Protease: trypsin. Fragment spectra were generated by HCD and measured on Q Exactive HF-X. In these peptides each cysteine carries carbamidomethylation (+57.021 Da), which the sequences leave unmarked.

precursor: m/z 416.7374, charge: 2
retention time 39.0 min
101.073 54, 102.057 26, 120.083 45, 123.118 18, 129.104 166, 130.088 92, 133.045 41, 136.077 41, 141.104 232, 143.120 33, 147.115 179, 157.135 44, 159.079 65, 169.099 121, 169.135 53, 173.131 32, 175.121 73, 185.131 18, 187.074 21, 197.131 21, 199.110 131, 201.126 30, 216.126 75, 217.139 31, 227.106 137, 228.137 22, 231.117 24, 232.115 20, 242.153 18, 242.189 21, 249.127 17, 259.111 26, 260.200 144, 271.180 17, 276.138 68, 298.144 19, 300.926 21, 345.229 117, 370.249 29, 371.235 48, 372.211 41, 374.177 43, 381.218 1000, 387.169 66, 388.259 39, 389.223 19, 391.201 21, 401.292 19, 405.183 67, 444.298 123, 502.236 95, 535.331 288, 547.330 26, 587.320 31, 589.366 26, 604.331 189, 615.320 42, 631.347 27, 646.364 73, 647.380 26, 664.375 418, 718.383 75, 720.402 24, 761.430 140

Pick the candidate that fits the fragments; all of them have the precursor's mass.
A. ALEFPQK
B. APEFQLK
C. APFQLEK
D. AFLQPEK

Select B (APEFQLK). Matched b and y fragment ions: 4 for A, 9 for B, 5 for C and 3 for D.

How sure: very high, 99%
Assigned peaks: 147.115 = y(1) | 260.200 = y(2) | 388.259 = y(3) | 535.331 = y(4) | 664.375 = y(5) | 761.430 = y(6) | 381.218 = y(6)(2+) | 169.099 = b(2) | 298.144 = b(3) | 129.104 = y(1)-H2O | 130.088 = y(1)-NH3 | 242.189 = y(2)-H2O | 370.249 = y(3)-H2O | 371.235 = y(3)-NH3 | 646.364 = y(5)-H2O | 372.211 = y(6)-H2O(2+) | 141.104 = a(2) | 199.110 = int PE-CO | 227.106 = int PE | 242.153 = int QL | 276.138 = int FQ | 374.177 = int PEF | 387.169 = int EFQ-H2O | 389.223 = int FQL | 405.183 = int EFQ | 502.236 = int PEFQ | 615.320 = int PEFQL | 101.073 = immonium Q | 102.057 = immonium E | 120.083 = immonium F